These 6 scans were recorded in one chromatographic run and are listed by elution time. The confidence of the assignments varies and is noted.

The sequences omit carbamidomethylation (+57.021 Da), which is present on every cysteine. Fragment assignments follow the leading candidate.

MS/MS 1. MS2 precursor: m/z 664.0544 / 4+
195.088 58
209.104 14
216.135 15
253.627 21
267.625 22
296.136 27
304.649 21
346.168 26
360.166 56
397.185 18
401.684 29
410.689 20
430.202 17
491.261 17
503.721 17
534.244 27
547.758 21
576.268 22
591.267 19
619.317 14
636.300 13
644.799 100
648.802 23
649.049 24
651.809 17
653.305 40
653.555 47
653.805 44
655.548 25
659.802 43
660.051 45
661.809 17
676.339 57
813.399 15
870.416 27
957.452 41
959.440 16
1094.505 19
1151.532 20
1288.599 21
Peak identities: b2 195.088 | b5^2 267.625 | b3 296.136 | b7^2 360.166 | b4 397.185 | b8-H2O^2 401.684 | b8^2 410.689 | y12^3 430.202 | y4 491.261 | b10^2 503.721 | b5 534.244 | y10^2 547.758 | y11^2 576.268 | b6 591.267 | y5 619.317 | y12^2 644.799 | precursor-NH3^4 659.802 | precursor-NH3^4 iso1 660.051 | y6 676.339 | y7 813.399 | y8 870.416 | y9 957.452 | y18-NH3^2 959.440 | y10 1094.505 | y11 1151.532 | y12 1288.599
Peptide call: HGTTHGQTADTTR[Deamidated]HGHSGHGQSTQR
Confidence: 0.90
Measured neutral mass: 2652.188 Da
Residues whose order the peaks leave open: H1-G2, A9-D10, T11-R13, S22-R25

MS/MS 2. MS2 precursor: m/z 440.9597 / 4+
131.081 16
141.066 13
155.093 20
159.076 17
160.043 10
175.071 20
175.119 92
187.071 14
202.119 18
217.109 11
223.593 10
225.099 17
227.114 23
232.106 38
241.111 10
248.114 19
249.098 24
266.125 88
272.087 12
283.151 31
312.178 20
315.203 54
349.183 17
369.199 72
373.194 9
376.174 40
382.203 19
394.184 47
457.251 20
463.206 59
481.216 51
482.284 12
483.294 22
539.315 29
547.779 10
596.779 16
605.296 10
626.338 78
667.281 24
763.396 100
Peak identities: internal-SA-CO 131.081 | internal-SA-H2O 141.066 | internal-SA 159.076 | internal-SS 175.071 | y1 175.119 | internal-AD 187.071 | internal-HS 225.099 | b4-H2O^2 232.106 | b4^2 241.111 | b2-H2O 248.114 | b2-NH3 249.098 | b2 266.125 | y2 312.178 | y3 369.199 | y7-H2O^2 373.194 | b3-H2O 376.174 | y7^2 382.203 | b3 394.184 | b4-H2O 463.206 | b4 481.216 | y4 482.284 | y6 626.338 | b6 667.281 | y7 763.396
Peptide call: HQQSADSSRHSGIGHR as its M+1 isotope
Confidence: 0.90
Measured neutral mass: 1759.810 Da (M+1 peak)
Residues whose order the peaks leave open: H1-Q2, A5-D6, S7-R9, S11-G12

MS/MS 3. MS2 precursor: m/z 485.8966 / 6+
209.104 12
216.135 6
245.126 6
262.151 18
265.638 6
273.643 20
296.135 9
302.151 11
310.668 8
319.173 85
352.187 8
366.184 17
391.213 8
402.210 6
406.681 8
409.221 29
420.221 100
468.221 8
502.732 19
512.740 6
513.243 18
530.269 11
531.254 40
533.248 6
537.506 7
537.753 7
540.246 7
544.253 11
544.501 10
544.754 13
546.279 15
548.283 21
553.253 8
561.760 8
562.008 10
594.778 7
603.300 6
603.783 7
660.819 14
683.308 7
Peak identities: internal-HA 209.104 | y2-NH3 245.126 | y2 262.151 | y5-H2O^2 265.638 | b5^2 273.643 | b3 296.135 | b6^2 302.151 | y3 319.173 | b7^2 366.184 | b4-H2O 391.213 | y4-H2O 402.210 | b4 409.221 | y4 420.221 | b10^2 502.732 | y5-H2O 530.269 | y5-NH3 531.254 | b11-H2O^2 544.253 | b11-H2O^2 iso1 544.754 | b5 546.279 | y5 548.283 | b11^2 553.253 | b12-H2O^2 594.778 | b6 603.300 | b12^2 603.783
Peptide call: HGTIHGQTGDTTRHAHSGHGQSTQTGSR as its M+1 isotope
Confidence: 0.80
Other candidates: HGTIHGQTGDTTRHAHSGHGQ[Deamidated]STQTGSR, probability 0.10
The 1 Da shift has two readings: isotope or deamidation.
Measured neutral mass: 2909.336 Da (M+1 peak)

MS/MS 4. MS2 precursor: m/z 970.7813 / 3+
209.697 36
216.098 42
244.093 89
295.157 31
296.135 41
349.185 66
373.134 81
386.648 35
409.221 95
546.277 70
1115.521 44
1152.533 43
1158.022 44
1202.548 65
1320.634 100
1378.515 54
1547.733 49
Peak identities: b3 296.135 | b4 409.221 | b5 546.277 | y11 1115.521 | y12 1202.548
Peptide call: HGTIHGQ[Deamidated]TGDTTRHAHSGHGQSTQTGSR
Confidence: 0.40
Other candidates: HGTIHGQTGDTTRHAHSGHGQSTQTGSR as its M+1 isotope, probability 0.20
The 1 Da shift has two readings: isotope or deamidation.
Measured neutral mass: 2909.322 Da

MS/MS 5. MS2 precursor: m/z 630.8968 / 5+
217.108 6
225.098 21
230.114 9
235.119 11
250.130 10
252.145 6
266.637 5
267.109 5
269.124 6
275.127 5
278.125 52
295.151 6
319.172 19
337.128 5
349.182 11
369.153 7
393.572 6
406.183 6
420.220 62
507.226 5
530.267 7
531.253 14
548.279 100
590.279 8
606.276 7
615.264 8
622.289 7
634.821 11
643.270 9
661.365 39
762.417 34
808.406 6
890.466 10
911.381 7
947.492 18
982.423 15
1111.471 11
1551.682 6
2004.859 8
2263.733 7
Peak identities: internal-SH 225.098 | internal-QT 230.114 | internal-HP 235.119 | internal-EH 267.109 | y3 319.172 | y4 420.220 | y5-H2O 530.267 | y5-NH3 531.253 | y5 548.279 | y12^2 634.821 | y6 661.365 | y7 762.417 | y8 890.466 | y9 947.492
Peptide call: RHQTTHGQTGDTTEHGHPSHGQTIQTGSR as its M+1 isotope
Confidence: 0.40
Other candidates: RHQ[Deamidated]TTHGQTGDTTEHGHPSHGQTIQTGSR, probability 0.30; RHQTTHGQ[Deamidated]TGDTTEHGHPSHGQTIQTGSR, probability 0.20
The 1 Da shift has two readings: isotope or deamidation.
Measured neutral mass: 3149.448 Da (M+1 peak)

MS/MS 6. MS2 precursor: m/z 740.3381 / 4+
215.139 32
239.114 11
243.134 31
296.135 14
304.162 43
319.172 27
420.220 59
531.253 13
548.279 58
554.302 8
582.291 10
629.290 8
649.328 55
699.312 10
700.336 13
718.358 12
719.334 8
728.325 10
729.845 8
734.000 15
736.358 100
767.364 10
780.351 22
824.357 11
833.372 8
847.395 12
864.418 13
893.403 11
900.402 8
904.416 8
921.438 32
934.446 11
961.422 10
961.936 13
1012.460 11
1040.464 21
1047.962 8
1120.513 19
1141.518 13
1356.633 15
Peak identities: a2 215.139 | internal-TH 239.114 | b2 243.134 | internal-THG 296.135 | y3 319.172 | y4 420.220 | y5-NH3 531.253 | y5 548.279 | b5 582.291 | y6 649.328 | y7-NH3 719.334 | y7 736.358 | b7 767.364 | y15^2 780.351 | y8-NH3 847.395 | y8 864.418 | b17-H2O^2 900.402 | y9-NH3 904.416 | y9 921.438 | b10 1040.464 | b20^2 1047.962 | b11 1141.518
Peptide call: LETTHGQTGDTTR[Deamidated]HGHSGYGQSTQTGSR
Confidence: 0.35
Measured neutral mass: 2957.323 Da

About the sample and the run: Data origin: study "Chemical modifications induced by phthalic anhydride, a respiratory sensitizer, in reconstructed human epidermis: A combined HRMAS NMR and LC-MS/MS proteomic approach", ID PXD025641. Source species: Homo sapiens. Experimental condition: material: reconstructed human epidermis; treatment: phthalic anhydride (13C). The sample was digested using trypsin. Tandem mass spectra were obtained on Q Exactive HF.